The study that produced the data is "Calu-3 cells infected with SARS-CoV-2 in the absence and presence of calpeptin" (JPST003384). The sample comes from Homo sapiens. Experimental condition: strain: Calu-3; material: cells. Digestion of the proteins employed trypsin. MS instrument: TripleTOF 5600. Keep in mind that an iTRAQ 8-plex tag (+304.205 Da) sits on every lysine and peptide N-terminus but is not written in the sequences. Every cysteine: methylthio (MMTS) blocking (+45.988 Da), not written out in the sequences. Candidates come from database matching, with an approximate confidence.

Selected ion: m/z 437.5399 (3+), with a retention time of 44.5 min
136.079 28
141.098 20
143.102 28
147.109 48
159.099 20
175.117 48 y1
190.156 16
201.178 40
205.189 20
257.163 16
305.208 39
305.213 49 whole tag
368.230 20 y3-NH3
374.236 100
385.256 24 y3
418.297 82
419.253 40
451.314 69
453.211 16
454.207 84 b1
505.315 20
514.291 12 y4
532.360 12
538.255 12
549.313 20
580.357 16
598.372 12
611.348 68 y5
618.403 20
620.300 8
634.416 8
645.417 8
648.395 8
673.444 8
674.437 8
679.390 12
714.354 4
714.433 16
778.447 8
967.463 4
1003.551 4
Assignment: CPCPEPLR
Match confidence: secure
Chemical formula: C47[13C]7H91N14[15N]O14S4; Theoretical neutral mass: 1309.5958 Da; Mass error: +1.6 ppm; Share of listed intensity explained: 28%; Source protein: Ubiquitin-conjugating enzyme E2 Z (UBE2Z, Q9H832); Residues: 261-268; Organism: Homo sapiens; Measured neutral mass: 1309.598 Da; Residues the ladder does not order: P2-C3, P6-L7